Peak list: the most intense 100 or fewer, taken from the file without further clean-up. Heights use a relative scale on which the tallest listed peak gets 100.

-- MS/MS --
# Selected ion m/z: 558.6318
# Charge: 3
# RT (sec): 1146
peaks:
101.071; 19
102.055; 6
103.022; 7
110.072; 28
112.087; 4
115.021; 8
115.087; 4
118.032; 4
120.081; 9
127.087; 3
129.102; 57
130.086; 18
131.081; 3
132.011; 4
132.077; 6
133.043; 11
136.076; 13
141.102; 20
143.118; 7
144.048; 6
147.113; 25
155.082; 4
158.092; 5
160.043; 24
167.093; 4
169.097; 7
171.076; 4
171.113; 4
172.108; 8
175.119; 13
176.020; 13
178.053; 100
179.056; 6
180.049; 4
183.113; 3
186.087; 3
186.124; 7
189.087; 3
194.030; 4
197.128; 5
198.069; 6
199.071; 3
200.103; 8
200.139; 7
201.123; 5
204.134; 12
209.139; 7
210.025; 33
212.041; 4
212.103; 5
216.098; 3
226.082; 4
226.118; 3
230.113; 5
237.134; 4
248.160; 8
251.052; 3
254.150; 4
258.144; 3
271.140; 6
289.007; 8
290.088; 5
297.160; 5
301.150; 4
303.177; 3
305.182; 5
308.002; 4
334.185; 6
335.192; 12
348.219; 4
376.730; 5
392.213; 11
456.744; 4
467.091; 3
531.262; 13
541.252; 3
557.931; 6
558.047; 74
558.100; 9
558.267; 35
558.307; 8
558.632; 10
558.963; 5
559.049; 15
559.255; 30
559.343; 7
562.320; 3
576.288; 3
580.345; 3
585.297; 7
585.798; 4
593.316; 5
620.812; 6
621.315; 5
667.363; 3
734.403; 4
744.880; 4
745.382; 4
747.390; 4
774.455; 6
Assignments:
101.071: imm. Q
112.087: imm. R-17
129.102: y1-18
130.086: y1-17
133.043: imm. C(cam)
147.113: y1
186.124: b1
248.160: y2
334.185: b5(2+)
335.192: y3
558.632: precursor(3+)
558.963: precursor(3+) iso1
576.288: b9-18(2+)
585.297: b9(2+)
585.798: b9(2+) iso1
620.812: b10(2+)
621.315: b10(2+) iso1
667.363: b5
734.403: y7
744.880: y13(2+)
745.382: y13(2+) iso1
Interpretation: (cam)-KNRPNIC(cam)TQAVSTK
Match probability: 25%
Also possible: K(cam)NRPNIC(cam)TQAVSTK (15%)
Same sequence; the site is what is uncertain.
Neutral mass: 1672.874 Da

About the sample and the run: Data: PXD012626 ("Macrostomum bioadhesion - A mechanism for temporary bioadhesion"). The material is from Macrostomum lignano. Sample conditions: strain: DV1; material: adhesive footprints. enzyme=trypsin. Measured on Q Exactive (HCD).